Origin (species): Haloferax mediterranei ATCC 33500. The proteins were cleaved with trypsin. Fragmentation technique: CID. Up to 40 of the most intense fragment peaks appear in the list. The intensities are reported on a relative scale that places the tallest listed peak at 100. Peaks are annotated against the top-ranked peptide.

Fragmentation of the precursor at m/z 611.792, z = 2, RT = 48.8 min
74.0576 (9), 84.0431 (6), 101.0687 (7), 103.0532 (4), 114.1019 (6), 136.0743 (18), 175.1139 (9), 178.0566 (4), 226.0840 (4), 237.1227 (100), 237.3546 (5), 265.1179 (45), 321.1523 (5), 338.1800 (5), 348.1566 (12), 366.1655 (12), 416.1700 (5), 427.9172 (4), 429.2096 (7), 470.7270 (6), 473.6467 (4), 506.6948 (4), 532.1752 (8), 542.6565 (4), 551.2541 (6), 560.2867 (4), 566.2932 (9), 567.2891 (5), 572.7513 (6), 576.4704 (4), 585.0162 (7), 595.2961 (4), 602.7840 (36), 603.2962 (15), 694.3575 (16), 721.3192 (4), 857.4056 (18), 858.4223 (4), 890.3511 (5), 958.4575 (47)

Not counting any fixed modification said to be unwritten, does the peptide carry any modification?
None to report.

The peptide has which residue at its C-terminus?
Arginine [R].

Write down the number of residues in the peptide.
Peptide length = 9 residues.

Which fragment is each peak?
338.1800 is y_2 +YR, 566.2932 is y_4 +DL, 694.3575 is y_5 +Q, 857.4056 is y_6 +Y, 429.2096 is y_6^2, 958.4575 is y_7 +T, 265.1179 is b_2 +TY, 366.1655 is b_3 +T, 321.1523 is y_2-NH3, 470.7270 is y_7-H2O^2, 348.1566 is b_3-H2O, 237.1227 is a_2, 602.7840 is precursor-H2O^2, 84.0431 is Imm-Q-NH3, 136.0743 is Imm-Y

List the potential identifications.
TYTYQDLYR
ID confidence: confident, 99%

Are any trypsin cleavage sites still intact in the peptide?
No.

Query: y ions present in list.
y2, y4, y5, y6 and y7.

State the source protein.
Acetate--CoA ligase (acs, I3R9Q5), residues 112 to 120.

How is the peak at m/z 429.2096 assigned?
m/z 429.2096 represents y_6^2, namely the last 6 residues (YQDLYR), charge 2+.